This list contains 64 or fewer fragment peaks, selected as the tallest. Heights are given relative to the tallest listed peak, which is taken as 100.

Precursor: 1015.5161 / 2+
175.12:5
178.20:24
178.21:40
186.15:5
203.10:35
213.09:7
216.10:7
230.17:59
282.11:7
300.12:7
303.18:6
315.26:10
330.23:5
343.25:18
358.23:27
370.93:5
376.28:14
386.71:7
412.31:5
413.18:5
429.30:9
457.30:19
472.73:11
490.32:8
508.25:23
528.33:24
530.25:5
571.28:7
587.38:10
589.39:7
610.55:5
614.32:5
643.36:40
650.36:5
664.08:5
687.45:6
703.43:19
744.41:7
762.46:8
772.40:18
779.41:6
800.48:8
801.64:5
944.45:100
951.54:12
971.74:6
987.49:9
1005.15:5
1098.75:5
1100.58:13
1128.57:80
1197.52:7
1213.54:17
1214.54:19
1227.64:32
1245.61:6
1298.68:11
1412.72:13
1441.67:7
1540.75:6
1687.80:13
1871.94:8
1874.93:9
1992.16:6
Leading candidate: (+229.16)-QVADEGDALVAGGVSQTPS
How sure: 0.99
Other possibilities: none in contention
Theoretical neutral mass: 2029.0167 Da | Intensity explained: 53% | Bond coverage: 11 of 18 | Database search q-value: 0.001 | Specificity: one end was not made by the enzyme | Stretches of unproven order: G6-D7, A8-L9, V14-T17, P18-S19
Fragment annotation:
203.10: y2
216.10: int SQ
230.17: tag ion
330.23: a1
358.23: b1
429.30: a2
457.30: b2
528.33: b3
643.36: b4
744.41: a5
772.40: b5
944.45: b7
1100.58: a9
1128.57: b9
1227.64: b10
1298.68: b11
1412.72: b13

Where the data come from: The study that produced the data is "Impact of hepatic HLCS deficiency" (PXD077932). The sample under study is from Mus musculus. Recorded for this sample: run type: fraction series; material: liver; genotype: Hlcs floxed; time: 24 h fasted; tmt mix: eGFP-injected control and iCre-injected Hlcs liver knockout; fraction: 8. The proteins were cleaved with trypsin. Instrument: Orbitrap Fusion Lumos (fragmentation by HCD).